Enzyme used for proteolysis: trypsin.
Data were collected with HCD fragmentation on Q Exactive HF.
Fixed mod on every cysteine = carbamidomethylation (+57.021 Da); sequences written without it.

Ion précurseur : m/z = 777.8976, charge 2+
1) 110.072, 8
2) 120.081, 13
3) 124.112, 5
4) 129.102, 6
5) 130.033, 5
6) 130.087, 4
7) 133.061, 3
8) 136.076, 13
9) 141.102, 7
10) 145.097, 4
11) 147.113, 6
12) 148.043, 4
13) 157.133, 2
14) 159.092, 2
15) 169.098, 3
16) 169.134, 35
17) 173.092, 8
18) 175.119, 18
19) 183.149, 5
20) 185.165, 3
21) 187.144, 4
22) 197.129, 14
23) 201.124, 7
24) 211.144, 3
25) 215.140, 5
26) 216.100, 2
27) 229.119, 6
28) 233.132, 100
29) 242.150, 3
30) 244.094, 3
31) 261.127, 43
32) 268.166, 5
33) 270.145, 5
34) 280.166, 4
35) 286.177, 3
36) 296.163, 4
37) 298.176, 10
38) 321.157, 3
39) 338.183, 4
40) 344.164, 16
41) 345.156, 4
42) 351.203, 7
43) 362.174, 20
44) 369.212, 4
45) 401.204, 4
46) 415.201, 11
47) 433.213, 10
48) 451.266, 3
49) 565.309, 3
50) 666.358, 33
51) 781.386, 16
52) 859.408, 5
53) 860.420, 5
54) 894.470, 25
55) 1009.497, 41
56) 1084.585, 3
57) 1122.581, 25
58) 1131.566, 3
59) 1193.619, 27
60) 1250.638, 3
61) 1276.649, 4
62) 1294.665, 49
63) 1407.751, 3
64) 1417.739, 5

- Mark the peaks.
  * 175.12 = y1 +R
* 338.18 = y2 +Y
* 451.27 = y3 +L
* 565.31 = y4 +N
* 666.36 = y5 +T
* 781.39 = y6 +D
* 894.47 = y7 +I
* 1009.50 = y8 +D
* 1122.58 = y9 +L
* 1193.62 = y10 +A
* 1294.67 = y11 +T
* 1407.75 = y12 +I
* 261.13 = b2 +M[Oxidation]I
* 362.17 = b3 +T
* 433.21 = b4 +A
* 321.16 = y2-NH3
* 1276.65 = y11-H2O
* 197.13 = b2-CH4SO
* 298.18 = b3-CH4SO
* 344.16 = b3-H2O
* 369.21 = b4-CH4SO
* 415.20 = b4-H2O
* 233.13 = a2
* 145.10 = internal TA-CO
* 173.09 = internal TA
* 187.14 = internal IT-CO
* 201.12 = internal LD-CO
* 215.14 = internal IT
* 216.10 = internal TN
* 229.12 = internal LD
* 268.17 = internal ITA-H2O
* 286.18 = internal ITA
* 401.20 = internal TALD
* 136.08 = immonium Y

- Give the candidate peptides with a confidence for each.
  M[Oxidation]ITALDIDTNLYR - 99%

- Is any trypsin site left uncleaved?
  Missed sites: 0.

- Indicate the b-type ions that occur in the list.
  b2, b3 and b4.